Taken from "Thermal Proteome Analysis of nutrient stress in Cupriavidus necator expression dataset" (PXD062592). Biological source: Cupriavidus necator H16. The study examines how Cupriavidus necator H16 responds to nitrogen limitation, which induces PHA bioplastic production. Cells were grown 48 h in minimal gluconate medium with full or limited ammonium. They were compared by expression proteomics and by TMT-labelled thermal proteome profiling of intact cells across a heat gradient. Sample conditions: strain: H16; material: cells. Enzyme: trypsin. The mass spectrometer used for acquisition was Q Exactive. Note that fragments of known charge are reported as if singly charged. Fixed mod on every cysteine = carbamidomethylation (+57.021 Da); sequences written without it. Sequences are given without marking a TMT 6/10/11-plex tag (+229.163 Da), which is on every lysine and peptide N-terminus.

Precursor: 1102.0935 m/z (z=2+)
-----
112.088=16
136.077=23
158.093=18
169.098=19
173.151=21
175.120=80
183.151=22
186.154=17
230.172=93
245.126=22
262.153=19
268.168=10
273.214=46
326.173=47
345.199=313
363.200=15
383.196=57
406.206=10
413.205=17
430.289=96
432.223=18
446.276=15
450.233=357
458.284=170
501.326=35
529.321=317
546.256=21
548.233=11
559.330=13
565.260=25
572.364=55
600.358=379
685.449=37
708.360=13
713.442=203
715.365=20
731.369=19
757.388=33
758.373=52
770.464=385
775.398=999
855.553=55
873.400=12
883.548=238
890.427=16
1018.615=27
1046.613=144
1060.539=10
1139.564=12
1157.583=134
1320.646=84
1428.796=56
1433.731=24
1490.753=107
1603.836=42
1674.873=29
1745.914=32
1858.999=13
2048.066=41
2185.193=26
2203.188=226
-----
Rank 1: DIAALGIYPAVDPLDSTSR (very strong)
Elemental formula: C95[13C]4H160N23[15N]O32 | Calculated monoisotopic mass: 2202.1735 Da | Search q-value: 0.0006 | Protein match: ATP synthase subunit beta (atpD, Q0K5M7) | Residues: 331-349 | Neutral mass: 2202.172 Da
Fragment matches: y(7)+ at 775.398, b(6)+ at 770.464, b(4)+ at 600.358, y(4)+ at 450.233, b(3)+ at 529.321, b(1)+ at 345.199, b(7)+ at 883.548, precursor+ at 2203.188, b(5)+ at 713.442, b(2)+ at 458.284, b(8)+ at 1046.613, y(11)+ at 1157.583, y(14)+ at 1490.753, a(2)+ at 430.289, cleaved tag at 230.172, y(12)+ at 1320.646, y(1)+ at 175.120, int PAVD at 383.196, b(12)+ at 1428.796, a(4)+ at 572.364, a(7)+ at 855.553, y(7)-NH3+ at 758.373, int DPL at 326.173, y(15)+ at 1603.836, a(5)+ at 685.449, a(3)+ at 501.326, y(7)-H2O+ at 757.388, y(17)+ at 1745.914, y(16)+ at 1674.873, a(8)+ at 1018.615, y(5)+ at 565.260, y(13)+ at 1433.731, Imm-Y at 136.077, y(2)-NH3+ at 245.126, int PA at 169.098, y(2)+ at 262.153, y(4)-H2O+ at 432.223, y(1)-NH3+ at 158.093, int PLDS at 413.205, Imm-R-NH3 at 112.088, y(8)+ at 890.427, y(3)+ at 363.200, y(13)-H2O++ at 708.360, y(18)+ at 1858.999, y(11)-H2O+ at 1139.564, y(8)-NH3+ at 873.400, y(5)-NH3+ at 548.233, int PAV at 268.168, y(10)+ at 1060.539